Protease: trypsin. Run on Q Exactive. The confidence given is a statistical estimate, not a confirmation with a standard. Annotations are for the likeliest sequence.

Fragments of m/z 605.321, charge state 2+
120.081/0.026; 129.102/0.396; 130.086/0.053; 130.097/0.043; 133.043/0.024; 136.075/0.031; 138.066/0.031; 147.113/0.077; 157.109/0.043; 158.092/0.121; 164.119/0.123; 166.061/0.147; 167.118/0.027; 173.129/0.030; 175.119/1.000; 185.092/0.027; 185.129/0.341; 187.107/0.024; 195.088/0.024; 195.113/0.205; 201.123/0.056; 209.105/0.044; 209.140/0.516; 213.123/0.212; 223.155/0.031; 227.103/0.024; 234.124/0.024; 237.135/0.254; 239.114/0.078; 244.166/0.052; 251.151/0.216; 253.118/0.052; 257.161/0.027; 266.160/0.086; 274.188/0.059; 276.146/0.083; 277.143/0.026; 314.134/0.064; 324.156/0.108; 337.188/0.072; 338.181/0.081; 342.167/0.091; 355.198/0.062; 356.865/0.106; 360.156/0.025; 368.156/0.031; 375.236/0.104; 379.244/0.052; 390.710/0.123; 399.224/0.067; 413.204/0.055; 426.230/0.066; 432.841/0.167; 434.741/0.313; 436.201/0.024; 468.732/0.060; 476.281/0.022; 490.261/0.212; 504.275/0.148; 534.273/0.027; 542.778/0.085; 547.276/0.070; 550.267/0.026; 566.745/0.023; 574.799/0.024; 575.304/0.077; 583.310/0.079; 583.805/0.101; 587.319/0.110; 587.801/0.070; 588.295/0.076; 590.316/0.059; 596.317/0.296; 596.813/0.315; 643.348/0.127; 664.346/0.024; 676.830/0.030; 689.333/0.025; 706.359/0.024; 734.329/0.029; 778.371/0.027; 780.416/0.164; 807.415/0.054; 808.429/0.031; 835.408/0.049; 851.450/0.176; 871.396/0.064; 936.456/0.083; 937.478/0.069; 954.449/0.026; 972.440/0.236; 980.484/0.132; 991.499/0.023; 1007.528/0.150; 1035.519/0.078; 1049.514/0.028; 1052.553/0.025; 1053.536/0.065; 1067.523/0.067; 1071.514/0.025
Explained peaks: 157.11 -> y1-H2O | 158.09 -> y1-NH3 | 173.13 -> int TV-CO | 175.12 -> y1 | 185.13 -> a2 | 195.11 -> b2-H2O | 201.12 -> int TV | 209.11 -> int AH | 213.12 -> b2 | 257.16 -> y2-NH3 | 274.19 -> y2 | 324.16 -> b3-H2O | 342.17 -> b3 | 375.24 -> y3 | 390.71 -> y6-NH3^2+ | 399.22 -> y6^2+ | 413.20 -> b4 | 426.23 -> y7-NH3^2+ | 434.74 -> y7^2+ | 468.73 -> b8^2+ | 490.26 -> y8-H2O^2+ | 504.28 -> y4 | 542.78 -> y9^2+ | 550.27 -> b5 | 596.32 -> p-H2O^2+ | 596.81 -> p-NH3^2+ | 643.35 -> y5-NH3 | 689.33 -> b6-NH3 | 706.36 -> b6 | 780.42 -> y6-NH3 | 807.42 -> a7 | 835.41 -> b7 | 851.45 -> y7-NH3 | 936.46 -> b8 | 980.48 -> y8-NH3 | 1007.53 -> a9 | 1035.52 -> b9 | 1067.52 -> y9-NH3
Rank 1: (+26.02)-VSEAHRETVR, 0.90
Share of listed intensity explained: 54% | Measured neutral mass: 1208.627 Da